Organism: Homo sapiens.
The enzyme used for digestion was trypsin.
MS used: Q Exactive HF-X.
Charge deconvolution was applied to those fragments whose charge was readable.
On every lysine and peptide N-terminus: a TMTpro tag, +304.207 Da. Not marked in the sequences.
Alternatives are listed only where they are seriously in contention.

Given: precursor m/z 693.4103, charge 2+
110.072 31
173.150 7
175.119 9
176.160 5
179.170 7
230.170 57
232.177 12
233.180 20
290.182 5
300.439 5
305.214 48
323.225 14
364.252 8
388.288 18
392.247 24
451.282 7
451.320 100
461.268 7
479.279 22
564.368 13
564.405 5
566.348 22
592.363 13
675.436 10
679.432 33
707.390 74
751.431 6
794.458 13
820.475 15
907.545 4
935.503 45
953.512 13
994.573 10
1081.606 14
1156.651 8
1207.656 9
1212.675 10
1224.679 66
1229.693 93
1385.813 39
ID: SSLDLDK [0.99]
Molecular formula: C48[13C]14H106N10[15N]4O20; Theoretical neutral mass: 1384.8059 Da; Error: +0.1 ppm; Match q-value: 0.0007; Measured neutral mass: 1384.806 Da; Residues whose order the peaks leave open: none
Annotation: cleaved tag 305.214, a1 364.252, b1 392.247, a2 451.282, y1 451.320, b2-H2O 461.268, b2 479.279, a3 564.368, y2 566.348, b3 592.363, y3 679.432, b4 707.390, y4 794.458, b5 820.475, y5 907.545, b6 935.503, y6 994.573, prec 1385.813